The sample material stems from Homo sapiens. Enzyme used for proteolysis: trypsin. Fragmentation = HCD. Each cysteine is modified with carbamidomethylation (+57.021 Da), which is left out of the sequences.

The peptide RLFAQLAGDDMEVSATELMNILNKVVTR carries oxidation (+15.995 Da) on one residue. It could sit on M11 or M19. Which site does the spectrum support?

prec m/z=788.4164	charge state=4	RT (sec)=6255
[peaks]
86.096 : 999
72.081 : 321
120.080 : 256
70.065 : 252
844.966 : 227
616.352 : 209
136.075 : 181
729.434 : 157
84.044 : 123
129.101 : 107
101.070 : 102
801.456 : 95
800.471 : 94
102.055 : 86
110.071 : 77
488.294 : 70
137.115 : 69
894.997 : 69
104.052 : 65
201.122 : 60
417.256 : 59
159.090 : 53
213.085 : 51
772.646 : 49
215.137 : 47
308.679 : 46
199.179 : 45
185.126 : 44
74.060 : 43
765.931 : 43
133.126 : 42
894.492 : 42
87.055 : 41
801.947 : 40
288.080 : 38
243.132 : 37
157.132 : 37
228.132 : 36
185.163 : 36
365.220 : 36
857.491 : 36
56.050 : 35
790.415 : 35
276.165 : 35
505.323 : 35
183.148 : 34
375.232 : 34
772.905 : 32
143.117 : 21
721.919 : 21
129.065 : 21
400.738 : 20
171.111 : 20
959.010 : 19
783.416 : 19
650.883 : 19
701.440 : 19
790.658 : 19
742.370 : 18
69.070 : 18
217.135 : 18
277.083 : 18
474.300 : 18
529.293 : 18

The site is M11, that is, RLFAQLAGDDM(+15.99)EVSATELMNILNKVVTR. Take y13 2+ at 765.931, y14 2+ at 801.456 and y15 2+ at 844.966: this evidence fits M11 and not M19.

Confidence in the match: near certain
What each peak is:
immonium V	72.081
immonium T	74.060
immonium E-H2O	84.044
immonium L/I	86.096
immonium N	87.055
immonium Q	101.070
immonium E	102.055
immonium M	104.052
immonium F	120.080
int(AG)	129.065
int(LA-CO)	157.132
int(LA)	185.126
int(VT)	201.122
int(EL-CO)	215.137
int(NI)	228.132
int(EL)	243.132
y2	276.165
int(M(+15.99)E)	277.083
int(GDD)	288.080
b5 2+	308.679
b6 2+	365.220
y3	375.232
b7 2+	400.738
b3	417.256
y4	474.300
b4	488.294
b5	616.352
y11 2+	650.883
a6	701.440
b6	729.434
y13 2+	765.931
b7	800.471
y14 2+	801.456
y15 2+	844.966
b8	857.491
y16 2+	894.492
y16 2+ iso1	894.997